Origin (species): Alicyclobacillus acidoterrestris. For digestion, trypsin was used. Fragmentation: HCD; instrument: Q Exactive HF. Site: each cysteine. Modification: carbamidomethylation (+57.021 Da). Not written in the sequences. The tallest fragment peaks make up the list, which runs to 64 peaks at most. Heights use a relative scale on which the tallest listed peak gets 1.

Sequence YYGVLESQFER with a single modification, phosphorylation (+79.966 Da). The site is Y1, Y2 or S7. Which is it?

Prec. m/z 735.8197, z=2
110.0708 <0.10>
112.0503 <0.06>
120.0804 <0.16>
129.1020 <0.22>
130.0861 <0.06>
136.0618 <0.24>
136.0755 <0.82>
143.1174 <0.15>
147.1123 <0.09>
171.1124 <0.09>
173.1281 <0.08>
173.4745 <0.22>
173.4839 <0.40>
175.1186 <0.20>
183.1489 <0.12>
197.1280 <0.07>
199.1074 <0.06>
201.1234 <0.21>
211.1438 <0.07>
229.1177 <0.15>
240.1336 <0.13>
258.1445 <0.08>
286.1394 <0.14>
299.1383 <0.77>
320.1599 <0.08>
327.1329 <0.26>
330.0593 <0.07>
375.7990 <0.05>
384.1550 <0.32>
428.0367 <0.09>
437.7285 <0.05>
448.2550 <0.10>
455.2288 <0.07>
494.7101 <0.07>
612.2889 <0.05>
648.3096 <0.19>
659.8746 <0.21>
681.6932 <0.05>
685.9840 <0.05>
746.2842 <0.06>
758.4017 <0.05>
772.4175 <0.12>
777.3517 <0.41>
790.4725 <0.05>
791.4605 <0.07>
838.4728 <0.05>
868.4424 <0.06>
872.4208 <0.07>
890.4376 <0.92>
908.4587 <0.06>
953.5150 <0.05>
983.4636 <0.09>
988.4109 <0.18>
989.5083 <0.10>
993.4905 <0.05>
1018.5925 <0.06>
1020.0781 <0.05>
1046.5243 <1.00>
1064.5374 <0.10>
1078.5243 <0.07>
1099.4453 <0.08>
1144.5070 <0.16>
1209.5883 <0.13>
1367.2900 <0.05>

It is S7, and not Y2, that fits b2 at 327.1329, b3 at 384.1550 and y7 at 988.4109. On the basis of b2 at 327.1329, b3 at 384.1550 and y7 at 988.4109, the site that fits is S7, not Y1. The site is S7, and the peptide is written YYGVLES[Phospho]QFER.

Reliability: confident
Assigned peaks: [(120.0804, "imm. F"), (136.0755, "imm. Y"), (175.1186, "y1"), (299.1383, "a2"), (320.1599, "int. YGV"), (327.1329, "b2"), (384.1550, "b3"), (494.7101, "y7++"), (648.3096, "y5-H3PO4"), (746.2842, "y5"), (777.3517, "y6-H3PO4"), (890.4376, "y7-H3PO4"), (988.4109, "y7"), (989.5083, "y8-H3PO4"), (1046.5243, "y9-H3PO4"), (1144.5070, "y9"), (1209.5883, "y10-H3PO4")]